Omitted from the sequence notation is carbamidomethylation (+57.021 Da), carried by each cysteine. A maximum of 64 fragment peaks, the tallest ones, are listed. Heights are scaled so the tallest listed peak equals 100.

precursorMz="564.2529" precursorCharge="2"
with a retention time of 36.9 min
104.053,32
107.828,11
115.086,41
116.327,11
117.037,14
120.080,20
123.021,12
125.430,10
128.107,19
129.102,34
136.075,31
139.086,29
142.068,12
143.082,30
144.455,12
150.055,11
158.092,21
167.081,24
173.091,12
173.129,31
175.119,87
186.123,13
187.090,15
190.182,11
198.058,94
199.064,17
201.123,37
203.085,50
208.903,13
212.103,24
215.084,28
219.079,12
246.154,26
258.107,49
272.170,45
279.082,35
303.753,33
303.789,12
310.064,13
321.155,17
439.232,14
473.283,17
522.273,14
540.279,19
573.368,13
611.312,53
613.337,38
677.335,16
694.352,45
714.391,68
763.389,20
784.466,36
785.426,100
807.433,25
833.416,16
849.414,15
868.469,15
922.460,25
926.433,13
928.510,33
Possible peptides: {"M[Oxidation]MATGM[Oxidation]NIAR": "55%", "MM[Oxidation]ATGM[Oxidation]NIAR": "45%"}
Same sequence; the site is what is uncertain.
Protein's organism: Drosophila melanogaster; Observed mass: 1126.491 Da
Ions assigned (first sequence): 104.053 = imm M, 158.092 = y(1)-NH3, 175.119 = y(1), 215.084 = b(2)-CH4SO, 246.154 = y(2), 279.082 = b(2), 473.283 = y(4), 613.337 = y(6)-CH4SO, 677.335 = y(6), 785.426 = y(8)-CH4SO, 849.414 = y(8)

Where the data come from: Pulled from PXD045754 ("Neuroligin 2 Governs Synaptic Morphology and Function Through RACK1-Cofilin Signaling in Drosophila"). The sample comes from Drosophila melanogaster. The study asks how Drosophila Neuroligin 2 (DNlg2) controls F-actin assembly at the neuromuscular junction. Mass spectrometry was used to find DNlg2-interacting proteins. One experiment used GFP-Trap pull-down of EGFP-tagged DNlg2 against a GFP-only control. The other used GST pull-downs of the extracellular and intracellular DNlg2 fragments incubated with adult fly head lysate. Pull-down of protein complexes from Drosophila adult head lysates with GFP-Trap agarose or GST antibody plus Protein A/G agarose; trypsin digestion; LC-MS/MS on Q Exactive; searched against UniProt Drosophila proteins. Recorded for this sample: extract: affinity pull-down. Proteins were cut into peptides with trypsin. Spectra from Q Exactive, fragmentation method HCD.